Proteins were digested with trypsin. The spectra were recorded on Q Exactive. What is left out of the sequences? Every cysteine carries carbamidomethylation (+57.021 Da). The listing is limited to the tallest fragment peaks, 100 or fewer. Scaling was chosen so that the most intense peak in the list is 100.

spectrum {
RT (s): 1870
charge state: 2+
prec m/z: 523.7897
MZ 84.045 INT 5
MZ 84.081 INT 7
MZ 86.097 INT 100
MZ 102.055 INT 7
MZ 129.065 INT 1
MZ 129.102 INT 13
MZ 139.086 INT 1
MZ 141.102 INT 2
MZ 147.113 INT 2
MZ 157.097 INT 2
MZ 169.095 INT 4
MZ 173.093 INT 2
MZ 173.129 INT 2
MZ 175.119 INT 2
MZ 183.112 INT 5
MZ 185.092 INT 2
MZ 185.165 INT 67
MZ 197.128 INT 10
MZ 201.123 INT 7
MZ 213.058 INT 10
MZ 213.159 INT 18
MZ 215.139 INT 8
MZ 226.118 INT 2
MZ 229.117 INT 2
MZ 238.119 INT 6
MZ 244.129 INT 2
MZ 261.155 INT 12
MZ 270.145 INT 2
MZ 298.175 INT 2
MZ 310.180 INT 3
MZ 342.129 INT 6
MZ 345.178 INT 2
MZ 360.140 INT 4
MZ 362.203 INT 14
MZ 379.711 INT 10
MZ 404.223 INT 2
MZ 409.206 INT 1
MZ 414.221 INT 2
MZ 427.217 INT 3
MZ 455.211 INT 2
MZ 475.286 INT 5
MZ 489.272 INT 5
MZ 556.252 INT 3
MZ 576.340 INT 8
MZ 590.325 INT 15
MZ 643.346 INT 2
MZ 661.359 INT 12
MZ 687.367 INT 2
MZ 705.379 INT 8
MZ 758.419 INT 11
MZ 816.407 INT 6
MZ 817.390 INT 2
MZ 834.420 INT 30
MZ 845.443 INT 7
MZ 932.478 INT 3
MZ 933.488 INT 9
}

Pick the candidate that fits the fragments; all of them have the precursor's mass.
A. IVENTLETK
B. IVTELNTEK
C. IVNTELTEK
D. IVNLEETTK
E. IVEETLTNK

Answer: E (IVEETLTNK).

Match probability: 0.99
Marked peaks: 84.045 is E-H2O immonium, 84.081 is K-NH3 immonium, 86.097 is L/I immonium, 102.055 is E immonium, 129.102 is y1-H2O, 147.113 is y1, 185.165 is a2, 197.128 is int(TL-H2O), 201.123 is int(VE-CO), 213.159 is b2, 215.139 is int(TL), 229.117 is int(VE), 244.129 is y2-NH3, 261.155 is y2, 342.129 is int(EET-H2O), 345.178 is y3-NH3, 360.140 is int(EET), 362.203 is y3, 409.206 is y7-NH3++, 475.286 is y4, 576.340 is y5, 687.367 is y6-H2O, 705.379 is y6, 816.407 is y7-H2O, 817.390 is y7-NH3, 834.420 is y7, 933.488 is y8